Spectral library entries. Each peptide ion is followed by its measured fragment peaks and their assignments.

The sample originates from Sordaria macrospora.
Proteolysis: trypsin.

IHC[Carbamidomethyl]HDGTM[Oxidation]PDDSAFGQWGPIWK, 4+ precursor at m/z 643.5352
1453.546 [38] [b13]
1435.532 [51] [b13-18]
1389.532 [14]
1382.500 [26] [b12]
1364.497 [50] [b12-18]
1295.479 [17] [b11]
1295.450 [3]
1118.573 [5] [y9]
1101.528 [3]
972.499 [12]
971.510 [29] [y8]
968.369 [83] [b8]
955.472 [10]
954.490 [15] [y8-17]
950.356 [21] [b8-18]
914.485 [3] [y7]
904.362 [6]
897.460 [12] [y7-17]
886.355 [4]
829.320 [4] [b15^2]
821.326 [4] [b7]
803.328 [9] [b7-18]
800.806 [4] [b14^2]
786.430 [100] [y6]
727.778 [3]
692.255 [4]
686.774 [3]
673.754 [4]
663.263 [5] [b5]
648.745 [5]
640.322 [5]
612.330 [4]
600.350 [95] [y5]
595.296 [3]
590.730 [5] [b10^2]
565.268 [3]
543.328 [35] [y4]
486.182 [4] [int(PDDSA)]
475.688 [4] [b8-18^2]
472.274 [3]
468.172 [10]
454.244 [12] [int(WGPI)]
448.741 [7]
426.251 [13]
415.147 [10] [int(PDDS)]
411.175 [4] [b3]
397.224 [3] [int(PIW)]
397.133 [15]
333.193 [55] [y2]
333.153 [7] [int(FGQ)]
328.114 [24] [int(PDD)]
316.165 [7] [y2-17]
298.154 [4]
288.170 [3]
268.166 [7] [int(GPI)]
251.151 [21] [b2]
240.170 [3]
234.122 [8]
222.124 [3]
213.087 [3] [int(PD)]
211.144 [4] [int(PI)]
205.096 [7] [int(FG)]
186.087 [12] [int(GQ)]
183.146 [13]
Confidence: 0.99

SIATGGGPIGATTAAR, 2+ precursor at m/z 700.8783
1272.639 [3]
1200.634 [36] [y14]
1182.613 [5] [y14-18]
1129.601 [50] [y13]
1087.377 [4]
1051.480 [4]
1028.548 [100] [y12]
1002.457 [2]
1001.508 [20]
1000.496 [7]
971.528 [59] [y11]
914.507 [40] [y10]
910.419 [2]
857.484 [76] [y9]
764.370 [3]
760.436 [10] [y8]
691.867 [6] [parent-18^2]
648.325 [5]
647.347 [95] [y7]
629.332 [3] [y7-18]
591.815 [5] [y14-18^2]
590.326 [16] [y6]
581.302 [2]
568.219 [3]
565.301 [4] [y13^2]
554.286 [5]
536.281 [4]
526.266 [7] [b7-18]
519.288 [18] [y5]
508.250 [2]
469.241 [4] [b6-18]
465.244 [3]
451.227 [2]
429.245 [9] [y9^2]
418.239 [8] [y4]
412.217 [5] [b5-18]
400.254 [2]
397.177 [2]
394.207 [4]
382.206 [2]
373.211 [7] [b4]
355.197 [3] [b4-18]
328.188 [2]
326.146 [4]
317.192 [5] [y3]
299.134 [2]
294.181 [2]
273.119 [4] [int(TGGG)]
272.160 [24] [b3]
254.149 [4] [b3-18]
246.156 [5] [y2]
212.102 [6] [int(GGP)]
201.123 [58] [b2]
197.129 [2]
183.150 [7]
175.119 [9] [y1]
173.128 [68] [a2]
173.093 [11] [int(AT)]
155.081 [2] [int(GP)]
147.113 [3]
145.097 [6] [int(AT-28)]
129.102 [12]
127.087 [2] [int(GP-28)]
120.081 [5]
Confidence: 0.99

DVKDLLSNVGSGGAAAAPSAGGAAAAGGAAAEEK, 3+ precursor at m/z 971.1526
1526.774 [21] [b17]
1510.733 [2]
1509.750 [4] [b17-17]
1456.721 [11] [y18]
1455.748 [4] [b16]
1438.700 [4] [b16-17]
1387.662 [4]
1385.667 [100] [y17]
1384.677 [2]
1367.656 [4]
1312.667 [4]
1296.640 [3] [b14-17]
1288.611 [10] [y16]
1239.558 [3]
1201.580 [9] [y15]
1132.536 [2]
1130.545 [32] [y14]
1124.504 [3]
1113.542 [2]
1110.519 [3]
1073.522 [13] [y13]
1016.499 [7] [y12]
984.543 [8] [b9]
981.472 [2]
967.503 [3] [b9-17]
956.500 [2]
945.462 [23] [y11]
910.438 [3]
885.470 [3] [b8]
874.425 [27] [y10]
803.389 [24] [y9]
771.425 [2] [b7]
732.352 [29] [y8]
728.862 [3] [y18^2]
725.355 [2]
684.403 [4]
675.334 [8] [y7]
654.320 [5]
642.335 [2]
618.311 [3] [y6]
583.281 [6]
571.306 [4] [b5]
547.273 [6] [y5]
543.251 [3]
525.240 [3]
512.245 [7]
494.236 [2]
476.235 [6] [y4]
472.214 [2]
470.298 [3] [int(KDLL)]
458.225 [3] [b4]
454.204 [2]
441.210 [6] [int(PSAGGA)]
423.195 [2]
405.196 [3] [y3]
403.157 [2]
399.199 [4]
387.189 [3] [y3-18]
328.161 [4]
313.150 [2] [int(PSAG)]
283.139 [2]
276.156 [3] [y2]
256.130 [3] [int(APS)]
238.118 [4] [int(APS-18)]
Confidence: 0.99

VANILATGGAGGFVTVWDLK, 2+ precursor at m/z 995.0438
1592.849 [40]
1591.862 [14]
1574.837 [7]
1480.712 [7]
1479.766 [69] [y15 M+1]
1478.763 [42] [y15]
1461.753 [9] [y15-18 M+1]
1460.750 [9] [y15-18]
1408.727 [57] [y14 M+1]
1407.724 [52] [y14]
1307.680 [68]
1306.689 [34] [y13]
1249.657 [28] [y12]
1192.638 [15] [y11]
1121.599 [46] [y10]
1065.569 [13]
1064.576 [10] [y9]
1008.557 [6]
900.468 [7]
868.480 [6]
860.490 [18] [y7]
829.425 [9]
801.395 [7]
761.419 [46] [y6]
730.355 [7]
728.373 [8]
700.346 [6]
666.387 [6] [b7-17]
660.372 [24] [y5]
648.359 [6]
647.314 [6]
629.306 [10]
601.280 [6]
582.360 [10] [b6]
565.333 [14] [b6-17]
561.303 [73] [y4]
543.293 [8] [y4-18]
537.341 [12]
511.323 [20] [b5]
494.300 [13] [b5-17]
483.303 [10]
469.278 [11]
466.304 [6]
466.266 [10]
452.248 [7]
424.257 [6]
412.255 [25] [int(ANIL)]
398.240 [50] [b4]
395.228 [14]
375.224 [20] [y3]
370.247 [46] [a4]
367.235 [10]
353.219 [16]
341.219 [12] [int(NIL)]
302.114 [7] [int(WD)]
299.171 [27] [int(ANI)]
285.156 [100] [b3]
260.197 [27] [y2]
228.134 [14] [int(NI)]
227.175 [6] [int(IL)]
200.139 [20] [int(NI-28)]
186.087 [12] [int(AN)]
171.113 [14] [b2]
147.113 [9] [y1]
Confidence: 0.99

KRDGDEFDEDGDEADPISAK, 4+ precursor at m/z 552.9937
1508.579 [11] [b13]
1490.552 [5] [b13-18]
1379.533 [36] [b12]
1362.501 [1] [b12-17]
1361.520 [8] [b12-18]
1264.508 [5] [b11]
1207.483 [10] [b10]
1207.461 [2]
1117.430 [1]
1092.450 [10] [b9]
963.416 [32] [b8]
945.402 [4] [b8-18]
877.418 [1]
848.383 [9] [b7]
835.320 [1]
831.390 [1]
830.407 [4]
820.393 [4] [a7]
812.396 [2]
755.295 [2]
701.392 [22]
690.772 [6]
684.297 [2] [b6-17]
681.765 [2]
630.345 [30] [y6]
595.745 [1]
572.277 [8] [b5]
555.252 [1] [b5-17]
515.319 [100] [y5]
497.307 [3] [y5-18]
482.714 [2]
466.228 [3]
422.223 [1]
418.266 [10] [y4]
417.126 [4] [int(DGDE)]
400.230 [1] [b3]
399.113 [3]
369.213 [3] [int(PISA)]
360.103 [2] [int(DED)]
353.111 [2]
351.202 [2]
315.675 [1] [y6^2]
305.181 [35] [y3]
298.177 [5] [int(PIS)]
298.102 [1]
288.082 [3] [int(DGD)]
284.087 [1]
280.165 [2] [int(PIS-18)]
263.102 [3] [int(FD)]
245.076 [12] [int(DE)]
227.067 [2] [int(DE-18)]
218.150 [5] [y2]
217.081 [4] [int(DE-28)]
211.144 [5] [int(PI)]
197.377 [3]
187.071 [5] [int(AD)]
185.091 [2]
185.056 [2]
183.149 [9] [int(PI-28)]
183.076 [1]
181.060 [1]
173.055 [5] [int(DG)]
159.076 [3] [int(SA)]
155.081 [2]
Confidence: 0.99